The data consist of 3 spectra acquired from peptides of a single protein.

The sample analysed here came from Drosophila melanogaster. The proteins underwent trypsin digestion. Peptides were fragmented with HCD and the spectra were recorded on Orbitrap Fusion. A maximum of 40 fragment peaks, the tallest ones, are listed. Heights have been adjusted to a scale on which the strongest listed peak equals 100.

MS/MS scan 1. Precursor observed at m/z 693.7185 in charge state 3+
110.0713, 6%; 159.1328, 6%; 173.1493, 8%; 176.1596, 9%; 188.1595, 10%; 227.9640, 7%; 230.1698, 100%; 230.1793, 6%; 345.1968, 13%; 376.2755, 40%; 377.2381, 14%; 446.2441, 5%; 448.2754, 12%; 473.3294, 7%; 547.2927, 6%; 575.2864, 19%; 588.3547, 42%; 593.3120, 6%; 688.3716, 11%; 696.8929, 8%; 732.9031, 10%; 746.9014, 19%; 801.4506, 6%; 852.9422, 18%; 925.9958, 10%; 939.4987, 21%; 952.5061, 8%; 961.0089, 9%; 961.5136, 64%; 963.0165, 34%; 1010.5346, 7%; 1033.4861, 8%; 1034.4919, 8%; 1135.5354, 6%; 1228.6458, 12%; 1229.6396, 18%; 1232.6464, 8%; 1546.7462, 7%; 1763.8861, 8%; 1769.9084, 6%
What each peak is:
230.1698: intact tag
376.2755: y(1)
446.2441: b(2)
547.2927: a(3)
575.2864: b(3)
588.3547: y(3)
688.3716: b(4)
1033.4861: b(7)
1034.4919: b(7) isotope
Candidate: (+229.16)-SEELSEETK(+229.16)PDK(+229.16)
How sure: confident
Not ruled out: n/a

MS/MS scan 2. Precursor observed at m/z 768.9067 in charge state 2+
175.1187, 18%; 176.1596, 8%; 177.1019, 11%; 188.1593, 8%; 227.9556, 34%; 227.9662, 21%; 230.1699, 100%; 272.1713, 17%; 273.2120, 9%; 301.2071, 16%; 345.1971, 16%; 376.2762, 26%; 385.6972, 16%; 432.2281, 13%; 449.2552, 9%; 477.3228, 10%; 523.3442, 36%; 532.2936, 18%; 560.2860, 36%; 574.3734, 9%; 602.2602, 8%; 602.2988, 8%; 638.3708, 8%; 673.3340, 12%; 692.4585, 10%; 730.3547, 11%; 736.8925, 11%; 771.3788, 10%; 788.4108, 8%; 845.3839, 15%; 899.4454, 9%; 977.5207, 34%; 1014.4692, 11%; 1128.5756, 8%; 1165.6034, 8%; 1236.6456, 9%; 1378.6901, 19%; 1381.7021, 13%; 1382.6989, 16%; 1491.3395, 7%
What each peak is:
230.1699: intact tag
345.1971: b(1)
376.2762: y(1)
432.2281: b(2)
523.3442: y(2)
532.2936: a(3)
560.2860: b(3)
602.2602: int(PNQDF)
638.3708: y(3)
771.3788: b(5)
899.4454: b(6)
977.5207: y(6)
1014.4692: b(7)
Candidate: (+229.16)-DSQPNQDFK(+229.16)
How sure: confident
Not ruled out: n/a

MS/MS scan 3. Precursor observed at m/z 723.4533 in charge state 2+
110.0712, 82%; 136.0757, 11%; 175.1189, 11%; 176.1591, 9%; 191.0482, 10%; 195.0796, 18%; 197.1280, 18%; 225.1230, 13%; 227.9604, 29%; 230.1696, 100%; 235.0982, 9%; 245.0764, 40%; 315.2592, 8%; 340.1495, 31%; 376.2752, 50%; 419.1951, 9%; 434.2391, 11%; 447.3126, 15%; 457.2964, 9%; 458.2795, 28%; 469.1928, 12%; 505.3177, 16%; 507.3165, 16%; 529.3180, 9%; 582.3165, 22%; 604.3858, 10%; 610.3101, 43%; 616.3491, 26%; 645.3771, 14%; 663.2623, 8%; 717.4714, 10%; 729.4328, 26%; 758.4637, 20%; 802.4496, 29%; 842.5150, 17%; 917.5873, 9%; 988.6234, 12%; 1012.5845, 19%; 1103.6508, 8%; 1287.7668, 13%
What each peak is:
230.1696: intact tag
315.2592: a(1)
376.2752: y(1)
458.2795: b(2)
505.3177: y(2)
529.3180: b(3)
604.3858: y(3)
616.3491: b(4)
717.4714: y(4)
729.4328: b(5)
842.5150: b(6)
917.5873: y(6)
988.6234: y(7)
1103.6508: y(8)
Candidate: (+229.16)-LDASIIVEK(+229.16)
How sure: confident
Not ruled out: n/a

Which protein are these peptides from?
Titin (clone 1.14, B7Z0I8).